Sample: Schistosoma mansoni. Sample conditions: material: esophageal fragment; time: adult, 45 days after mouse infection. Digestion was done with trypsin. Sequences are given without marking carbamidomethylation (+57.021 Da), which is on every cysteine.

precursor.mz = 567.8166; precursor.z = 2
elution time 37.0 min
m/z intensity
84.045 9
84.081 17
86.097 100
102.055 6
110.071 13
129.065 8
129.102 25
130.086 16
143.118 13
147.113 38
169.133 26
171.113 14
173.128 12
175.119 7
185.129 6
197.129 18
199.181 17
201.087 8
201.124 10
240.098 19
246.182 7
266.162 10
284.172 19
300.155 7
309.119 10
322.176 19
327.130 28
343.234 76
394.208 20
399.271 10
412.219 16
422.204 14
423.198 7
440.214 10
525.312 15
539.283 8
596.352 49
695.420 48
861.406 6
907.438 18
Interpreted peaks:
147.11,y1 +K
284.17,y2 +H
525.31,y4 +LQ
596.35,y5 +A
695.42,y6 +V
240.10,b2 +[-17.0265]-QQ
327.13,b3 +S
440.21,b4 +I
539.28,b5 +V
129.10,y1-18
130.09,y1-17
266.16,y2-18
309.12,b3-18
422.20,b4-18
84.05,a1
412.22,a4
143.12,int VA-28
171.11,int VA
173.13,int SI-28
185.13,int AL
201.12,int SI
84.08,immonium K-17
86.10,immonium L/I
110.07,immonium H
Match: [-17.0265]-QQSIVALQHK (99%)
Modified residues: cyclisation to pyroglutamate on the N-terminus
Molecular formula: C50H83N15O15
Calculated monoisotopic mass: 1133.6193 Da
Mass error: -0.6 ppm
Protein's organism: Schistosoma mansoni
Precursor neutral mass: 1133.619 Da
Order not shown by the fragments: Q1-Q2, L7-Q8